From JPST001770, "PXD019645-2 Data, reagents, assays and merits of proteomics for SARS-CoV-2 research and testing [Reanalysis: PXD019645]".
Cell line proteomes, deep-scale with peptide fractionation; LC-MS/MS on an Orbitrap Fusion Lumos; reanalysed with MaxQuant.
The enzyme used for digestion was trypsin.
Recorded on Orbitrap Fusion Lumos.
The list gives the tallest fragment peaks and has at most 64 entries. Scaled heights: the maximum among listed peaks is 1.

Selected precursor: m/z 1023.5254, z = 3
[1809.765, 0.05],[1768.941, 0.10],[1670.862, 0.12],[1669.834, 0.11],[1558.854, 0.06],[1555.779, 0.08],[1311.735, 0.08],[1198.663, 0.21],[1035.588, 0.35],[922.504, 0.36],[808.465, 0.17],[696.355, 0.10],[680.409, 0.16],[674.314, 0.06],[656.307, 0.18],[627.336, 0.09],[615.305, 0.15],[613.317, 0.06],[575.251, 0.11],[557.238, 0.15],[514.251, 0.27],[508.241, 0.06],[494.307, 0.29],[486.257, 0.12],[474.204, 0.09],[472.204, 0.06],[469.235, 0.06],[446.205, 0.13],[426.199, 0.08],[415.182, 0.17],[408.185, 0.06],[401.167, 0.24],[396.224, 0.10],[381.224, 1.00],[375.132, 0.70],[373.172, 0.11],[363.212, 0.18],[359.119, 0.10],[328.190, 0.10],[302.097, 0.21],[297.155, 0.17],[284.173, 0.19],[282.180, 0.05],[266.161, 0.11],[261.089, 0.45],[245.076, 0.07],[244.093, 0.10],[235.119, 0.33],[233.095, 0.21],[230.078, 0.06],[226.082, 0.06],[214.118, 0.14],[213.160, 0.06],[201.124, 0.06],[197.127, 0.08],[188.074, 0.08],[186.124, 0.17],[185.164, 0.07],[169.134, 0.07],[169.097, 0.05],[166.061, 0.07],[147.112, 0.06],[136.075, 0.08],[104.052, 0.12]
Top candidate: MENVTVLGEDVIVNDELYLNGASVLPHK (99%)
Mods: none
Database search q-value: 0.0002
Observed mass: 3067.554 Da
Residues whose order the peaks leave open: M1-E2, L7-I12, N14-E16, G21-A22, S23-V24
Matched peaks: [(381.224, "y3"), (375.132, "b3"), (261.089, "b2"), (922.504, "y9"), (1035.588, "y10"), (235.119, "int PH"), (494.307, "y4"), (401.167, "int GEDV"), (302.097, "int GED"), (233.095, "a2"), (1198.663, "y11"), (284.173, "y2"), (656.307, "b6-H2O"), (363.212, "y3-H2O"), (186.124, "int NV-CO"), (415.182, "int LGED"), (808.465, "y8"), (680.409, "y6"), (557.238, "b5-H2O"), (214.118, "int NV"), (446.205, "a4"), (104.052, "M immonium"), (1669.834, "y15"), (575.251, "b5"), (266.161, "y2-H2O"), (1768.941, "y16"), (396.224, "y8-NH3++"), (359.119, "int NDE"), (244.093, "int EN"), (474.204, "b4"), (1311.735, "y12"), (136.075, "Y immonium"), (245.076, "int ED"), (185.164, "int VL-CO"), (213.160, "int VL"), (472.204, "int NDEL"), (674.314, "b6"), (201.124, "int VT"), (230.078, "int ND"), (147.112, "y1"), (226.082, "int EN-H2O")]